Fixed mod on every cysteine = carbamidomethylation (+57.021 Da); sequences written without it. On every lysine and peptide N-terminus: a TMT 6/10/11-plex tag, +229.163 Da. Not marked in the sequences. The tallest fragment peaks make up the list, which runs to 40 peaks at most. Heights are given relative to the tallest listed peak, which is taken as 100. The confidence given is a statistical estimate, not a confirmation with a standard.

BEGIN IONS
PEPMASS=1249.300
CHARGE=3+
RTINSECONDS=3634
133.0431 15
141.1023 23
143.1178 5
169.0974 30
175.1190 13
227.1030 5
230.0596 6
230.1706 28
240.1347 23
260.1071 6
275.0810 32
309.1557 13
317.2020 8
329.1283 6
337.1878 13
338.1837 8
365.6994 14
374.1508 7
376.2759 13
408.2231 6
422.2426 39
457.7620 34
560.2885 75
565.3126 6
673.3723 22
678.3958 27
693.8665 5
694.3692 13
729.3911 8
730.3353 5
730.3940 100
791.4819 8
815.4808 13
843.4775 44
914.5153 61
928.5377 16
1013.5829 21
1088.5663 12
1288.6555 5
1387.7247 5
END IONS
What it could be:
* SAGDLGIAVCNVPAASVEETADSTLCHILNLYR: good, 90%
Formula: C157[13C]4H262N43[15N]O54S2; Calculated mass: 3744.8654 Da; Intensity explained: 75%; Protein: C-terminal-binding protein 1 (Ctbp1, O88712); Location: 109-141; Organism: Mus musculus; Stretches of unproven order: A2-D4, C10-L25, N30-L31
What each peak is: y1 (175.1190), y2 (338.1837), y4 (565.3126), y5 (678.3958), y6 (791.4819), y7 (928.5377), y8 (1088.5663), b1 (317.2020), b4 (560.2885), b5 (673.3723), b6 (730.3940), b7 (843.4775), b8 (914.5153), b9 (1013.5829), a7 (815.4808), int(PA-CO) (141.1023), int(PA) (169.0974), int(PAA) (240.1347), int(VC) (260.1071), int(CN) (275.0810), int(VCN) (374.1508), Imm-C(cam) (133.0431), cleaved tag (230.1706)

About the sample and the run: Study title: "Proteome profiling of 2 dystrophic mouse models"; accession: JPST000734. Material from Mus musculus was analysed. Sample details: strain: C57BL/6 background; material: tibialis anterior muscle; health: mixed: healthy and Duchenne muscular dystrophy models; time: 80 weeks of age; multiplexed genotypes: wild type, mdx, mdx52 (3 mice each); fraction: IEF fraction 31. Proteolytic enzyme: trypsin. The instrument was Q Exactive, and the fragmentation method was HCD.